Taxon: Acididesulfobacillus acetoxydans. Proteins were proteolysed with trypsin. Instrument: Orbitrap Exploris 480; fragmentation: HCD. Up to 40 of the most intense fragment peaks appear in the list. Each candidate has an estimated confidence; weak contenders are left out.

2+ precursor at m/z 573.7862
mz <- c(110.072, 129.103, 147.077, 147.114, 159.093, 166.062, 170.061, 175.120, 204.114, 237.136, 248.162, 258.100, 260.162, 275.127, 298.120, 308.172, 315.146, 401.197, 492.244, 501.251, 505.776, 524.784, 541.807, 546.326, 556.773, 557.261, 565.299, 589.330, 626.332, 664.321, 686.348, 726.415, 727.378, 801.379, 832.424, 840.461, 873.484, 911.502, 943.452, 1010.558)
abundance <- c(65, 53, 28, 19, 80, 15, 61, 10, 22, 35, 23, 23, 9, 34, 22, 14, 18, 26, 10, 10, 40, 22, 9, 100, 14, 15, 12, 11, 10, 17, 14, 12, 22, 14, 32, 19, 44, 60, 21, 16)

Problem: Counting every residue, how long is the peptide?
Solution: A total of 9 residues.

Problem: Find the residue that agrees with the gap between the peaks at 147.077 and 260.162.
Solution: gap=113.085; residue=leucine or isoleucine (L/I); residue mass=113.084

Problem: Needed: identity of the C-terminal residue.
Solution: Q, glutamine.

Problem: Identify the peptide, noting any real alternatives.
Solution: WQNENSKLQ
Assignment confidence: 99%

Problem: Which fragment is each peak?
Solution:
m/z 147.077: y_1
m/z 260.162: y_2
m/z 589.330: y_5
m/z 832.424: y_7
m/z 315.146: b_2
m/z 943.452: y_8-NH3
m/z 298.120: b_2-NH3
m/z 401.197: a_3
m/z 159.093: immonium W
Likely also present: HHFIEHVTK/2 at m/z 574.31, with y_1 147.114, y_2 248.162, b_2 275.127, b_5 664.321, y_6 726.415, b_6 801.379, y_7 873.484